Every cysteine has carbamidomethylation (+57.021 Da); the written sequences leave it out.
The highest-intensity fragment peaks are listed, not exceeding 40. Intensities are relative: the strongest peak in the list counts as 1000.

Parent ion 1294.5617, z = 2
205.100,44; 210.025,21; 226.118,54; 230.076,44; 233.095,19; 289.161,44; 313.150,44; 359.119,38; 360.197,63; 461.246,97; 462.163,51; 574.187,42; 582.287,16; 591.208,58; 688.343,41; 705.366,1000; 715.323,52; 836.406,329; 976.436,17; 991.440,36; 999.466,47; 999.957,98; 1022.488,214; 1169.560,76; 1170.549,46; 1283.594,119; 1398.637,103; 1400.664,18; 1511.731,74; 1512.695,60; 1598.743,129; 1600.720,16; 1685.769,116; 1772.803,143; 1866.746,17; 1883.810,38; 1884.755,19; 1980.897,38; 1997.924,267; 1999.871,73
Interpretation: TMNDEPQSSSLDNFWMPFTANR
Est. probability: 99%
Also possible: nothing close
Elemental formula: C111H162N30O38S2; Theoretical neutral mass: 2587.1108 Da; Share of listed intensity explained: 85%; Cleavages seen: 15 of 21; Measured neutral mass: 2587.109 Da; Order not shown by the fragments: T1-M2, N3-D4, P6-Q7, S10-L11, P17-F18, N21-R22
Fragment assignments: [(205.100, "a2"), (226.118, "internal PQ"), (230.076, "internal ND"), (233.095, "b2"), (289.161, "y2"), (313.150, "internal PQS"), (359.119, "internal NDE"), (360.197, "y3"), (461.246, "y4"), (462.163, "b4"), (574.187, "b5-NH3"), (591.208, "b5"), (688.343, "y6-NH3"), (705.366, "y6"), (836.406, "y7"), (999.466, "y17++"), (1022.488, "y8"), (1169.560, "y9"), (1283.594, "y10"), (1398.637, "y11"), (1598.743, "y13"), (1685.769, "y14"), (1772.803, "y15"), (1866.746, "b16-NH3"), (1980.897, "y17-NH3"), (1997.924, "y17")]

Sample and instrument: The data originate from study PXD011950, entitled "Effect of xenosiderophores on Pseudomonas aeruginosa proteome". Sampled organism(s): Pseudomonas aeruginosa PAO1. Recorded for this sample: strain: PAO1; material: cell lysate; medium: iron-starvation medium. Protein cleavage by trypsin. Run on Q Exactive.